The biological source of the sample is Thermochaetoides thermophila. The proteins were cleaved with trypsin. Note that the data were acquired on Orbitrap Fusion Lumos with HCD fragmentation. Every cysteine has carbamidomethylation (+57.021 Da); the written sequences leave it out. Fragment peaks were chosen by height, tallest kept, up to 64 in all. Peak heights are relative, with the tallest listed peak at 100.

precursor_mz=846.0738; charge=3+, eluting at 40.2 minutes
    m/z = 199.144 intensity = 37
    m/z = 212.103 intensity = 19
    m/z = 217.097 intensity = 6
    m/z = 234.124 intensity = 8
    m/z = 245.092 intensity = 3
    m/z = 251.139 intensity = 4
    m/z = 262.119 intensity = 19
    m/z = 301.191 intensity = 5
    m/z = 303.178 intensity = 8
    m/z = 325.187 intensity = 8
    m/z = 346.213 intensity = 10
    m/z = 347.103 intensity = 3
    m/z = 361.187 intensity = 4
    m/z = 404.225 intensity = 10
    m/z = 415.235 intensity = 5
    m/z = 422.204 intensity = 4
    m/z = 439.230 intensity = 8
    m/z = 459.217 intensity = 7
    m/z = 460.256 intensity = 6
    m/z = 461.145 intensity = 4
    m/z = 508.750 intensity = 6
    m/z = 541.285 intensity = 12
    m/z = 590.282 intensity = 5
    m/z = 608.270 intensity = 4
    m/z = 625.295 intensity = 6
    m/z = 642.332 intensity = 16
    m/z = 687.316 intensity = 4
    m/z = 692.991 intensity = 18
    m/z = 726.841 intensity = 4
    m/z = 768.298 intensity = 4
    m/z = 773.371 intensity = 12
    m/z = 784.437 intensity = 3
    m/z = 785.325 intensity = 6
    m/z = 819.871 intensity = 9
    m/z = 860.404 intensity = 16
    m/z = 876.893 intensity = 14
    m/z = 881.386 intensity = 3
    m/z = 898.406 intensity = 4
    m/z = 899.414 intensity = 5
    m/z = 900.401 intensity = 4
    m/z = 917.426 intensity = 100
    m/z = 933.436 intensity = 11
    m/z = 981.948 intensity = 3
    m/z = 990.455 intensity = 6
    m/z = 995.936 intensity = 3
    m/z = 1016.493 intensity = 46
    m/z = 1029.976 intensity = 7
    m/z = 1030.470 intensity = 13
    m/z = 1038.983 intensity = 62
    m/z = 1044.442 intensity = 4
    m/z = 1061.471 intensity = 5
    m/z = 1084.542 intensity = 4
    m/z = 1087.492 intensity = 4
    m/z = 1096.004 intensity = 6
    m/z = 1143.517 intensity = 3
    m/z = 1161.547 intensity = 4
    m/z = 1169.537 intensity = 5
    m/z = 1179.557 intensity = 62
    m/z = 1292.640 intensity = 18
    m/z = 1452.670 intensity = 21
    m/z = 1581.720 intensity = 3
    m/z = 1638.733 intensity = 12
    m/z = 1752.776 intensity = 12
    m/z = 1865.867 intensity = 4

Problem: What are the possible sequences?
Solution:
- VVFNPNLNGECIYVGSMTHTGAR - 0.99

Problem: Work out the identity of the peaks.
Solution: 303.18 y3; 404.23 y4; 541.29 y5; 642.33 y6; 773.37 y7; 860.40 y8; 917.43 y9; 459.22 y9++; 1016.49 y10; 508.75 y10++; 1179.56 y11; 590.28 y11++; 1292.64 y12; 1452.67 y13; 726.84 y13++; 1581.72 y14; 1638.73 y15; 819.87 y15++; 1752.78 y16; 876.89 y16++; 1865.87 y17; 933.44 y17++; 990.46 y18++; 1038.98 y19++; 1096.00 y20++; 1169.54 y21++; 199.14 b2; 346.21 b3; 460.26 b4; 784.44 b7; 1084.54 b10; 899.41 y9-H2O; 900.40 y9-NH3; 1161.55 y11-H2O; 981.95 y18-NH3++; 1029.98 y19-H2O++; 1030.47 y19-NH3++; 1087.49 y20-NH3++; 212.10 int NP; 234.12 int FN-CO; 262.12 int FN; 325.19 int PNL; 347.10 int GEC; 361.19 int VFN; 439.23 int NPNL; 461.15 int NGEC; 625.30 int PNLNGE

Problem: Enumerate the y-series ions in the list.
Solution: y3, y4, y5, y6, y7, y8, y9, y10, y11, y12, y13, y14, y15, y16, y17, y18, y19, y20 and y21.